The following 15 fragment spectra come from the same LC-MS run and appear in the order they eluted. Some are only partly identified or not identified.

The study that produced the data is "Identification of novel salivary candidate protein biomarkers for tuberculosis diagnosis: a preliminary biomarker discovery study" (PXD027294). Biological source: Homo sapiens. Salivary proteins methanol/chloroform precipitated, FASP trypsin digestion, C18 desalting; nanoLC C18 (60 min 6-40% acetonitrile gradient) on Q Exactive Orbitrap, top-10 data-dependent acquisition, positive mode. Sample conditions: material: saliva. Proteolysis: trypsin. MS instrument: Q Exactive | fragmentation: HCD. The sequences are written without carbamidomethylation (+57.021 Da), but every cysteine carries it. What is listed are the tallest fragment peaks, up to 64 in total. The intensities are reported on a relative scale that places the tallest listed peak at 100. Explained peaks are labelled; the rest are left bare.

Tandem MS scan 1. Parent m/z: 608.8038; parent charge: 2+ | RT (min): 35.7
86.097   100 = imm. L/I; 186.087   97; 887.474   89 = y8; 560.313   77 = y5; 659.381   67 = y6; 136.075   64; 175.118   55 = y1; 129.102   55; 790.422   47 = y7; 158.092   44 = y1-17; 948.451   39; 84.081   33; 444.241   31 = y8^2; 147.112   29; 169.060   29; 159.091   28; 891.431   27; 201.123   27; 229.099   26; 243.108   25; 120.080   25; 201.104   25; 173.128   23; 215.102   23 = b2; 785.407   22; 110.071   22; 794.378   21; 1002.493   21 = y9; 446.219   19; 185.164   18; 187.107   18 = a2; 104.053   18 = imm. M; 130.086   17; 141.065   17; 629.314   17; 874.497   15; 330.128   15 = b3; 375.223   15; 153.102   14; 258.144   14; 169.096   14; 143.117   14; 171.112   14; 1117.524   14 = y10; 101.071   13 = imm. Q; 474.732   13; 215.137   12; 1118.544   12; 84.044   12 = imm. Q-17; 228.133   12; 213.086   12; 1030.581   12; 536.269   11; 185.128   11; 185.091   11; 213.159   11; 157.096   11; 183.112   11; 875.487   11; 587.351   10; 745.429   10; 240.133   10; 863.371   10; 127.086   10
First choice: VDDPMVSQGLR - 99%
Molecular formula: C50H85N15O18S; Source protein: Alpha-2-macroglobulin-like protein 1 (A2ML1, A8K2U0)

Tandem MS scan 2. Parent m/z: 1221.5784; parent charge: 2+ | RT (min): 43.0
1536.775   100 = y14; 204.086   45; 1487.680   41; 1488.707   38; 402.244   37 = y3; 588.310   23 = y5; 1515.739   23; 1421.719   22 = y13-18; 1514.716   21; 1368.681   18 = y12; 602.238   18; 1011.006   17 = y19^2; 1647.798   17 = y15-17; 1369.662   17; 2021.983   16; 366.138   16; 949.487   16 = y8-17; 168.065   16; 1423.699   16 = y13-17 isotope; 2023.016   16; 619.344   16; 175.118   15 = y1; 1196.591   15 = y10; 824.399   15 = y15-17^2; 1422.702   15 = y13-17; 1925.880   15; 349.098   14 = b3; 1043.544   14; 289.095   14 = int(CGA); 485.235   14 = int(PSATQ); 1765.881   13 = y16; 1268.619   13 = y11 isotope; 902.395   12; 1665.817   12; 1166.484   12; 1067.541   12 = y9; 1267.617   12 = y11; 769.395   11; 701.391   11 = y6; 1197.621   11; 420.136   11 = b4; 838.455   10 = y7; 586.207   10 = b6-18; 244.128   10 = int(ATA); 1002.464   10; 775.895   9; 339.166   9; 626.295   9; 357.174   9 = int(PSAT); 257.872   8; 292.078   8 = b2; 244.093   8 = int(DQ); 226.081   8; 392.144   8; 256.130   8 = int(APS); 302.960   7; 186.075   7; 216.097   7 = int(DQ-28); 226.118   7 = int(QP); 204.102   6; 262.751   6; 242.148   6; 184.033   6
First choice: MCGAPSATQPATAETQHIADQVR isolated at M+2 - 99%
Molecular formula: C99H162N32O36S2; Source protein: Cystatin-B (CSTB, P04080)

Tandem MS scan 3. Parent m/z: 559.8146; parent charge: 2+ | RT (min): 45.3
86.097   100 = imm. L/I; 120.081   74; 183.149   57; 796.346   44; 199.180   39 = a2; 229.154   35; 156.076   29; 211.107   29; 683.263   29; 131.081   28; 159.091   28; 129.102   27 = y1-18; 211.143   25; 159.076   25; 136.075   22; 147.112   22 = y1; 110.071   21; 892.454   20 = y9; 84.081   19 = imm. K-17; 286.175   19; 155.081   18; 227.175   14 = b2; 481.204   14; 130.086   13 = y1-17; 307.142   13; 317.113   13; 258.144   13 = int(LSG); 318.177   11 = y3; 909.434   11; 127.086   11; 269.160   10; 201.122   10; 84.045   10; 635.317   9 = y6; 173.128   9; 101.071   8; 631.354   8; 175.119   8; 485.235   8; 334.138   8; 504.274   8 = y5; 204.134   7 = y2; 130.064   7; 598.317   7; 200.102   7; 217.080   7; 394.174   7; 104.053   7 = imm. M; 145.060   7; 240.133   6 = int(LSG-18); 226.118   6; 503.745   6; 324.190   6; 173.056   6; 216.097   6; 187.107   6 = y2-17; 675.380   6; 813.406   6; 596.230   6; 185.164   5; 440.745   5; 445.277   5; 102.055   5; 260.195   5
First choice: ILSGIMSVNGK - 90%
Molecular formula: C48H87N13O15S

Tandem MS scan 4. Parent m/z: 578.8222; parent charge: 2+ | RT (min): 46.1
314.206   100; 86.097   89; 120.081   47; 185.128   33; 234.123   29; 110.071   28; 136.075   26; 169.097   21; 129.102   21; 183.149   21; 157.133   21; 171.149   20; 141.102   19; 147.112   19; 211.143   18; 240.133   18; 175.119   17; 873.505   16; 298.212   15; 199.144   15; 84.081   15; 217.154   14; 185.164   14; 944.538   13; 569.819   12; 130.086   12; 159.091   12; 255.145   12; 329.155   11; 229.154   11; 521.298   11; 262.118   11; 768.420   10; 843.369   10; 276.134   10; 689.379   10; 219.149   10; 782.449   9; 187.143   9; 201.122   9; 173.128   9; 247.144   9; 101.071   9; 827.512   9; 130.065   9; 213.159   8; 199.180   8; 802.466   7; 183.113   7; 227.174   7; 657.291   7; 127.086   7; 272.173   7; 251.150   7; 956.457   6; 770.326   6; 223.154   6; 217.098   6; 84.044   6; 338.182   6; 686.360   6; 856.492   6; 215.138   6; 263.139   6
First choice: no confident match

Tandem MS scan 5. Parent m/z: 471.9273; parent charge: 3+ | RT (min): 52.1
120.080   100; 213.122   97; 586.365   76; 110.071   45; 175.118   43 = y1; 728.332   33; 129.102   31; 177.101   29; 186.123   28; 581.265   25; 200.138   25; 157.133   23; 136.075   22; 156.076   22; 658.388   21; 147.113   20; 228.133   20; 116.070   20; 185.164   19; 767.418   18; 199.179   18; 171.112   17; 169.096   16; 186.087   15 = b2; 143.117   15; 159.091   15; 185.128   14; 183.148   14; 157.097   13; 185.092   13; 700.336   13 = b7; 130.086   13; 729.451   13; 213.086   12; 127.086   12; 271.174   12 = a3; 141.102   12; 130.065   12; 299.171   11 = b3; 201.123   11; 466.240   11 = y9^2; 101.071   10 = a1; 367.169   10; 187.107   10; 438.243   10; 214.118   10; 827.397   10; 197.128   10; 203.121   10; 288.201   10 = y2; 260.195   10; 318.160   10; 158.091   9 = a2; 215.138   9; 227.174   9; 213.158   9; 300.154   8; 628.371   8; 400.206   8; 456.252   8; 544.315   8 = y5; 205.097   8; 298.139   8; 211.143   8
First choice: QGLLACGVAQGALR - 70%

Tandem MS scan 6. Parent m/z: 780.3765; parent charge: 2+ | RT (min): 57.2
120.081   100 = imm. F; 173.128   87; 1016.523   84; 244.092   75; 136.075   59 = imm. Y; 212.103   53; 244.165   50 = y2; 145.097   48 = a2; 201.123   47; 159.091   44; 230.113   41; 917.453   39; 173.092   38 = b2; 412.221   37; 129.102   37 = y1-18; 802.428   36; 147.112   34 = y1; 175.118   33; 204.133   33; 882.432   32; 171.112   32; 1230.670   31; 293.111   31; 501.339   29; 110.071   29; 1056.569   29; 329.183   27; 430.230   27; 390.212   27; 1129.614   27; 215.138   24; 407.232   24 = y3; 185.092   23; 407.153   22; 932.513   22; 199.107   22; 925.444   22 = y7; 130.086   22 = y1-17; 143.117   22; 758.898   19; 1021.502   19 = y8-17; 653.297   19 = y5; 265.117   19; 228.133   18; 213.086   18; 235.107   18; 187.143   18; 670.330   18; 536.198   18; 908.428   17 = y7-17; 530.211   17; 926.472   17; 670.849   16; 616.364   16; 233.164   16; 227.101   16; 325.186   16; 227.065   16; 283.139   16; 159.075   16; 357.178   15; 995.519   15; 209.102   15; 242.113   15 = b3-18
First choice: TASDFITK[Carbamyl]MDYPK - 90%
Molecular formula: C69H106N16O23S; Source protein: Gelsolin (GSN, P06396)

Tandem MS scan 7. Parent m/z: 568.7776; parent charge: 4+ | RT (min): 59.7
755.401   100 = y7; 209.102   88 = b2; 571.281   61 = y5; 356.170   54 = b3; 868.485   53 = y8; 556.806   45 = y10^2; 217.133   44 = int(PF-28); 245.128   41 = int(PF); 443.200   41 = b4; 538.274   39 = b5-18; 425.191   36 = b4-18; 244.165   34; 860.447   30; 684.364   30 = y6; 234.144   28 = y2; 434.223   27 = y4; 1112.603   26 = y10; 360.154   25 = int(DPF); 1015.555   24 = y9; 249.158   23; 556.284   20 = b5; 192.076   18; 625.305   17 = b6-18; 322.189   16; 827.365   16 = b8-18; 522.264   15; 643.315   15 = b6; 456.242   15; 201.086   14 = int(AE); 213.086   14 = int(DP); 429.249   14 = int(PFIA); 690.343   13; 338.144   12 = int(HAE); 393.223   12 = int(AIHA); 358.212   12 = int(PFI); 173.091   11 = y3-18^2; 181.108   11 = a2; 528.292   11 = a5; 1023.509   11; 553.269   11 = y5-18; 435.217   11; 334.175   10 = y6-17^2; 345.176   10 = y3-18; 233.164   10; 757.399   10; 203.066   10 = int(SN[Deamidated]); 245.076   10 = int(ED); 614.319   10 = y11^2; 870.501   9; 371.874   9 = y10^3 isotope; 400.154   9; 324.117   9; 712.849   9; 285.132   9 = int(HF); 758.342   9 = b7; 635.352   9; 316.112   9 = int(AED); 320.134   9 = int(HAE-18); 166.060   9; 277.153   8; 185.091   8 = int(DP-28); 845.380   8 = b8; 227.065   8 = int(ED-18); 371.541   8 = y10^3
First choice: AHFSISN[Deamidated]SAEDPFIAIHAESK - 98%
Molecular formula: C101H150N26O34

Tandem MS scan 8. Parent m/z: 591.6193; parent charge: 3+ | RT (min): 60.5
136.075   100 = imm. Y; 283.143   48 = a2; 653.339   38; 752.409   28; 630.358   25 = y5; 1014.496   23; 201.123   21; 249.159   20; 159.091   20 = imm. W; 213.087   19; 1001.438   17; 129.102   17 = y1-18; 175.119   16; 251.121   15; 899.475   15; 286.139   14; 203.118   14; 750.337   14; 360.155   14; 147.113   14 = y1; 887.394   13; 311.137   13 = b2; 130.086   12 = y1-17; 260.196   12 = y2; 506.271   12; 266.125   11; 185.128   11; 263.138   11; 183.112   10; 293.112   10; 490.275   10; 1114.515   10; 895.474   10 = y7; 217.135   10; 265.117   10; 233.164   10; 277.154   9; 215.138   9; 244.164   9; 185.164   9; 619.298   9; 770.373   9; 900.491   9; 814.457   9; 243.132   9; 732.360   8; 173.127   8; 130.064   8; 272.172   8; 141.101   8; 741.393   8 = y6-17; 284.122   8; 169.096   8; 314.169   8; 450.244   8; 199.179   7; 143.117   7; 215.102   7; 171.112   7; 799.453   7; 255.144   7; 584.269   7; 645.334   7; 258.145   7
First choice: YFYEFQHQPSWLK - 90%
Molecular formula: C88H113N19O21; Source protein: Cocaine esterase (CES2, O00748)

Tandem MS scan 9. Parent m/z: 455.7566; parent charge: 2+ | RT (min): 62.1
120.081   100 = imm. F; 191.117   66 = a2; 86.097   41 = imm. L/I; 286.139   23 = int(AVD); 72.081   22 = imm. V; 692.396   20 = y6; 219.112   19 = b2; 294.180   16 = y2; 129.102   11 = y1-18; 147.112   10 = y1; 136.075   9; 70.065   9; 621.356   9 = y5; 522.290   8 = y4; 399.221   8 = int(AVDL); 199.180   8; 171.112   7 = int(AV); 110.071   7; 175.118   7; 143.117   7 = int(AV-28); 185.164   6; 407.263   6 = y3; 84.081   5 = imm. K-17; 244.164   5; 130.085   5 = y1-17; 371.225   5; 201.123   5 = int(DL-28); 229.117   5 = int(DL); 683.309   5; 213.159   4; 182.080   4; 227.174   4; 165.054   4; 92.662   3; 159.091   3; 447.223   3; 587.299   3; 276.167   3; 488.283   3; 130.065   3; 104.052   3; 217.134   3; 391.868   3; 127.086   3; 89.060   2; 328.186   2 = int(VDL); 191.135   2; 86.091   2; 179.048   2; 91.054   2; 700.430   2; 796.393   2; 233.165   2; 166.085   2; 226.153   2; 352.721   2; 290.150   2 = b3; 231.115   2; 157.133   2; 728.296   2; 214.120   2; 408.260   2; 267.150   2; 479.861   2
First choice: AFAVDLFK - 99%
Molecular formula: C45H67N9O11; Source protein: Serpin B5 (SERPINB5, P36952)

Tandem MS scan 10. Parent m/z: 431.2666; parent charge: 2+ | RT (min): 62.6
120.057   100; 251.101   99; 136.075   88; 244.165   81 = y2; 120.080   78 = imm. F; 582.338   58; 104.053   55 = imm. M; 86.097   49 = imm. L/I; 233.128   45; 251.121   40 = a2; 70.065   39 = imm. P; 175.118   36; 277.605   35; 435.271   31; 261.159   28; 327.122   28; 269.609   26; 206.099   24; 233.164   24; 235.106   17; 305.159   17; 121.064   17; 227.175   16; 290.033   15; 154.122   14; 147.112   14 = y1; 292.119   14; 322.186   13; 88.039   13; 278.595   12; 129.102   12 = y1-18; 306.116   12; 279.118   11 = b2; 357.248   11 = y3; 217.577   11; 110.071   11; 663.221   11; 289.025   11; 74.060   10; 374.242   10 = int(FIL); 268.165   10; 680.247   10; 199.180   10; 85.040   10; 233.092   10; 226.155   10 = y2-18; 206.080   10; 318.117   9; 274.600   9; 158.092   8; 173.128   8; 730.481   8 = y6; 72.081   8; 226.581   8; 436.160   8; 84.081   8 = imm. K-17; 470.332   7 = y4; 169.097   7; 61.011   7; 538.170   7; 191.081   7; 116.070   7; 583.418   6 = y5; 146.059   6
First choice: MFILLPK - 90%
Molecular formula: C43H72N8O8S; Source protein: Serpin B5 (SERPINB5, P36952)

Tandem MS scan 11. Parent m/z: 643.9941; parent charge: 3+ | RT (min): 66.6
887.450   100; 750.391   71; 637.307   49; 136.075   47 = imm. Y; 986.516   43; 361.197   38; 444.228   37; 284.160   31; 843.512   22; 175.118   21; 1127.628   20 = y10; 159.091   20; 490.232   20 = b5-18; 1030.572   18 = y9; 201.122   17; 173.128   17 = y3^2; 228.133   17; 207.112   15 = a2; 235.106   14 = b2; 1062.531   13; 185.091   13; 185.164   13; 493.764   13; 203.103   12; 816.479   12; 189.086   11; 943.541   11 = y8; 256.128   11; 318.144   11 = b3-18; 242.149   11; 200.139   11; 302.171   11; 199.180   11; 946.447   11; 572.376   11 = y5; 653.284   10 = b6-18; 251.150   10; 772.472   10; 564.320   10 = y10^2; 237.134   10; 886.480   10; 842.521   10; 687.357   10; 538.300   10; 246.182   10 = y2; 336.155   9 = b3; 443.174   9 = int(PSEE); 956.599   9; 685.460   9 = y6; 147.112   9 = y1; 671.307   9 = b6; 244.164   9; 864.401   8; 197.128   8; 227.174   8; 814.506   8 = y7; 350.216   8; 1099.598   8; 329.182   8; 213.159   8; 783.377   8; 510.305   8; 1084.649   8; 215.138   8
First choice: YATTAYMPSEEINLVVK isolated at M+1 - 99%
Molecular formula: C87H137N19O28S; Source protein: Alpha-2-macroglobulin-like protein 1 (A2ML1, A8K2U0)

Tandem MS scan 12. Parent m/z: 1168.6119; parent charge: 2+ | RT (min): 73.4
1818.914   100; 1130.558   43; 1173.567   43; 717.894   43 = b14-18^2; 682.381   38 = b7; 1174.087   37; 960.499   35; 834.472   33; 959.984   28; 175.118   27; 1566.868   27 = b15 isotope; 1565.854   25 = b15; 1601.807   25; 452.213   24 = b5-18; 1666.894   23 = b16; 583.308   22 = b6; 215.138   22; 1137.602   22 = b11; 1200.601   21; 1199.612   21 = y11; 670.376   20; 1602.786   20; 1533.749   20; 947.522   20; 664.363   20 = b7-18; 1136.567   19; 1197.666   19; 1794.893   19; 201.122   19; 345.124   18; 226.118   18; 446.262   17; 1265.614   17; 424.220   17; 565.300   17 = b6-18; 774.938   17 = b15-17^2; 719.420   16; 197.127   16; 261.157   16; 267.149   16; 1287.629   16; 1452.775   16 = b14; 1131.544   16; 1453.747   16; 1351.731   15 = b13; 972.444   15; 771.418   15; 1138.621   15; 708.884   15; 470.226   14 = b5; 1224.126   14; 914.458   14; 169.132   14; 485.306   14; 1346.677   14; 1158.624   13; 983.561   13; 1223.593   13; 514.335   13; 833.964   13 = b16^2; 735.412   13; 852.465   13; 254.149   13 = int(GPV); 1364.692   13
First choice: ESGPVLVKPTETLTLTCTVSGF - 75%

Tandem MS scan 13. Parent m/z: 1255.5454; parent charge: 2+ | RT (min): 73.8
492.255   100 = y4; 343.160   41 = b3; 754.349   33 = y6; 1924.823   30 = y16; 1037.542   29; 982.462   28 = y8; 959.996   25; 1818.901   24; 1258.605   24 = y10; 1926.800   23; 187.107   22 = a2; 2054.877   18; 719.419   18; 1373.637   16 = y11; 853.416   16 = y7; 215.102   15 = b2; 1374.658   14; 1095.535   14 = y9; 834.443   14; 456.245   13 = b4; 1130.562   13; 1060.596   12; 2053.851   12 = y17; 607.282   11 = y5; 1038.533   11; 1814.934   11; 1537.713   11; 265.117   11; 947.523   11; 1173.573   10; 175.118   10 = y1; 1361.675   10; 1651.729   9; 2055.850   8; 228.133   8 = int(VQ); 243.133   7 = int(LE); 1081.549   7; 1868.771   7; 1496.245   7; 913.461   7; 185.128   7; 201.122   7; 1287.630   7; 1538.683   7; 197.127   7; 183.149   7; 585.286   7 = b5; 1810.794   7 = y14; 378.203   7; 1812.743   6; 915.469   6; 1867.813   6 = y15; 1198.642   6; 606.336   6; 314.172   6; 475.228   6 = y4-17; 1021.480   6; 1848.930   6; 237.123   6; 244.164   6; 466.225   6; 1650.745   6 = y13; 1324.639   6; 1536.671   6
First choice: DVQLEGGCNYDYIEVFDGPYR isolated at M+1 - 80% / DVQLEGGCN[Deamidated]YDYIEVFDGPYR - 10%
Source protein: Scavenger receptor cysteine-rich domain-containing protein DMBT1 (DMBT1, Q9UGM3)

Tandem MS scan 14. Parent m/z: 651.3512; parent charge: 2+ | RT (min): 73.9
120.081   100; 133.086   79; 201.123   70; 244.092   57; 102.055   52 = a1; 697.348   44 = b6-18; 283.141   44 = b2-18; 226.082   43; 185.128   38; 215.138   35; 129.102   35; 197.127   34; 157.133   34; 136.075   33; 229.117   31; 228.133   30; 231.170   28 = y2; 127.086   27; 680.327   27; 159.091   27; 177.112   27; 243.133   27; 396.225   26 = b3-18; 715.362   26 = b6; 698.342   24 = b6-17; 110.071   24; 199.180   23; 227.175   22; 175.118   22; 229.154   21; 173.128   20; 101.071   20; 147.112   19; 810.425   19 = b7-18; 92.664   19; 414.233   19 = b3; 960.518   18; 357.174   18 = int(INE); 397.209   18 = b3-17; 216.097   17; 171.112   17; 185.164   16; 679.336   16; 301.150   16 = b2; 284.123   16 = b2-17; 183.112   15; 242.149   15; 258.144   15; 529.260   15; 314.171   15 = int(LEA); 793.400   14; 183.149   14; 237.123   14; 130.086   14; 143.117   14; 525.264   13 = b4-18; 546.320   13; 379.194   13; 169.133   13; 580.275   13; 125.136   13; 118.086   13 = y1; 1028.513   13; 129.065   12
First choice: EK[Carbamyl]LEATINELV - 80% / [Carbamyl]-EKLEATINELV - 5%
Source protein: Thioredoxin (TXN, P10599)

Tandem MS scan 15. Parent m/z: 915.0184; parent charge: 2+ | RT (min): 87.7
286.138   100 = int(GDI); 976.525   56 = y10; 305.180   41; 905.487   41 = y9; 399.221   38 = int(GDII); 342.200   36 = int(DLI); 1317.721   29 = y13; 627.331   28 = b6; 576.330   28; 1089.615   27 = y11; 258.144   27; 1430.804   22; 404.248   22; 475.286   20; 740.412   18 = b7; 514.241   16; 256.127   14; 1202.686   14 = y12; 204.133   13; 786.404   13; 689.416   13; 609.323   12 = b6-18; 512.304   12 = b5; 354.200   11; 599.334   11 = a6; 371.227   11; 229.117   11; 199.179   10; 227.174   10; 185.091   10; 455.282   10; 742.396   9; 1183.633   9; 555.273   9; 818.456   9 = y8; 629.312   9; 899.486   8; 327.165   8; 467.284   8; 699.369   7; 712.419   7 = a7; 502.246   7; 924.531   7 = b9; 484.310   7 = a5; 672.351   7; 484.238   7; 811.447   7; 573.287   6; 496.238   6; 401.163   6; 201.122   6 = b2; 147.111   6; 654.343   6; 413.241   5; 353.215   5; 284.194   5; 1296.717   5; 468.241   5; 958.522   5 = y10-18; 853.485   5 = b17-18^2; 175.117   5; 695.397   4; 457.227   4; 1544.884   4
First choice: VTIPTDLIASSGDIIKVS - 90%
Molecular formula: C81H141N19O28; Source protein: Dystroglycan 1 (DAG1, Q14118)